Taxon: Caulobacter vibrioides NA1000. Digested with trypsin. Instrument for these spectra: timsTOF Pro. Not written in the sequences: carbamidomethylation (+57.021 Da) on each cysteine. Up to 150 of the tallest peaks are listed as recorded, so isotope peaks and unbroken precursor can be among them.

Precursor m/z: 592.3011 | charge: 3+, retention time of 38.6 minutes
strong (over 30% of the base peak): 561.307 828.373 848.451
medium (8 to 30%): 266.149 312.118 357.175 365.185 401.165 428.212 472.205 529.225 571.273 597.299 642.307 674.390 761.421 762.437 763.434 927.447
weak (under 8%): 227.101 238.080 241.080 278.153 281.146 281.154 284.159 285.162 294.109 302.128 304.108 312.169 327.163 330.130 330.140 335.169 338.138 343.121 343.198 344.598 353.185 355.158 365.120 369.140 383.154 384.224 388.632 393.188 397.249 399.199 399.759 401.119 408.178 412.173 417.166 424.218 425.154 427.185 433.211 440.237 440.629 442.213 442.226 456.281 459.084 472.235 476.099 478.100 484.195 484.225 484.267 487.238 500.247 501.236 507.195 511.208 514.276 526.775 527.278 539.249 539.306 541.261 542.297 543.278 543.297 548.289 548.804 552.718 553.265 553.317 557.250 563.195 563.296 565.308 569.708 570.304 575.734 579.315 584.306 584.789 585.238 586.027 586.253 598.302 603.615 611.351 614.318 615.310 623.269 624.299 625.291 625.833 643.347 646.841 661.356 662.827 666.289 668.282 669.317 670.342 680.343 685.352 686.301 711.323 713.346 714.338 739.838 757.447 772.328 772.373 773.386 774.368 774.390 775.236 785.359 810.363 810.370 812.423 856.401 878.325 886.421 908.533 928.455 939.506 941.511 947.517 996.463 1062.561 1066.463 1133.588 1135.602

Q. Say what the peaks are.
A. 266.149 int. PVS-H2O, 278.153 y2, 281.154 y5 2+, 284.159 int. PVS, 285.162 int. PVS isotope, 312.118 int. AEE-H2O, 330.130 int. AEE, 357.175 int. GLAD, 365.185 y3, 383.154 b4-H2O, 401.165 b4, 472.205 b5, 511.208 b6-H2O, 529.225 b6, 561.307 y5, 614.318 a7, 624.299 b7-H2O, 642.307 b7, 643.347 y13-H2O 2+, 674.390 y6, 685.352 a8, 713.346 b8, 761.421 y7, 810.363 b9-H2O, 828.373 b9, 848.451 y8, 927.447 b10, 928.455 b10 isotope, 947.517 y9, 996.463 b11-H2O, 1062.561 y10, 1133.588 y11

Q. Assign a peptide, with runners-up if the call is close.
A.
1) AAEEAGLADVSSLPVSMK, 99%

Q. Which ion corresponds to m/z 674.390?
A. The annotation at m/z 674.390 is y6, which stands for the last 6 residues (LPVSMK), charge 1+.